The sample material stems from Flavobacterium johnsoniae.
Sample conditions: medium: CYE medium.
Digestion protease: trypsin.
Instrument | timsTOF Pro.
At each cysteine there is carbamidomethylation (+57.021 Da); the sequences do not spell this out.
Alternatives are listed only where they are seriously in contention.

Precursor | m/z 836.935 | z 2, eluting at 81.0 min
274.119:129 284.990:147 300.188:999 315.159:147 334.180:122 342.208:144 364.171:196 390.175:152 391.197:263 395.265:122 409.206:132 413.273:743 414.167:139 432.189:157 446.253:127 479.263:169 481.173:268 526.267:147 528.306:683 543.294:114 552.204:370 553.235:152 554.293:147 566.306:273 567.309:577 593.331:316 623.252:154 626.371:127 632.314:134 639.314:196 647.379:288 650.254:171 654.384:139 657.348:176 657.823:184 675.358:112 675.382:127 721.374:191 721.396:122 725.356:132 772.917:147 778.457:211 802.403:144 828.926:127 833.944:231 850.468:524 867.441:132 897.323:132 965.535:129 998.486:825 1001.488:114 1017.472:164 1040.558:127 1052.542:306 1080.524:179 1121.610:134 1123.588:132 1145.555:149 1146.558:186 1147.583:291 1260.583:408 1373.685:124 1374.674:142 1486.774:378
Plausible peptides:
  SVILDFYNQFLEGK	99%
Elemental formula: C79H117N17O23
Calculated mass: 1671.8508 Da
Explained intensity: 45%
Cleavages seen: 8 of 13
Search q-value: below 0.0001
Neutral mass: 1671.855 Da
Residues whose order the peaks leave open: S1-V2, Y7-N8, L11-K14
Annotated peaks:
300.19 b3
998.49 y8
413.27 b4
528.31 b5
1260.58 y10
1486.77 y12
593.33 y5
1052.54 a9
1146.56 y9 M+1
1080.52 b9
657.35 b6-H2O
390.18 int(NQF)
553.24 int(FYNQ)
1145.56 y9
315.16 y3-H2O
409.21 y7-H2O 2+
446.25 y4
675.38 b6
1373.69 y11
395.27 b4-H2O
721.40 y6